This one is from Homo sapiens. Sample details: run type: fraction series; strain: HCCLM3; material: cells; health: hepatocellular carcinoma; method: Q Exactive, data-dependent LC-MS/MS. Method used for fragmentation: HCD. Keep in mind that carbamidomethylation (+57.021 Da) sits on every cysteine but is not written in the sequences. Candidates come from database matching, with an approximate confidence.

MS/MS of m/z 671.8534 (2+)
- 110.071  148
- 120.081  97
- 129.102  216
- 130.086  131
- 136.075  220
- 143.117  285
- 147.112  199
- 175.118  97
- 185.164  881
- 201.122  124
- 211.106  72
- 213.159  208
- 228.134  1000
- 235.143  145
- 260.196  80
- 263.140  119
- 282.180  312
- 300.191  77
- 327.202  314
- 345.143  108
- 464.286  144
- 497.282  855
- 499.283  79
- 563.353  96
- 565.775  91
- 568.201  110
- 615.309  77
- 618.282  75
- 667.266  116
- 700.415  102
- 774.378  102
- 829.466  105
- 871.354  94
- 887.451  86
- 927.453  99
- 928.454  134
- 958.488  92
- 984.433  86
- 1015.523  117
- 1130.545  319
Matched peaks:
a2	185.164
y10	1130.545
y1-H2O	129.102
b2	213.159
y1	147.112
imm(H)	110.071
y4	464.286
y1-NH3	130.086
y9	1015.523
y6	700.415
imm(F)	120.081
y5	563.353
y8	958.488
y10++	565.775
y2	260.196
a3	300.191
y11++	615.309
Call: LVDGEEHVGFLK [99%]
Modified residues: none | Elemental formula: C61H95N15O19 | Theoretical neutral mass: 1341.6929 Da | Precursor error: -0.5 ppm | Share of listed intensity explained: 39% | Bonds covered: 9 of 11 | Source protein: Endoplasmic reticulum membrane protein complex subunit 7 (EMC7, Q9NPA0) | Observed mass: 1341.692 Da | Residues whose order the peaks leave open: G9-F10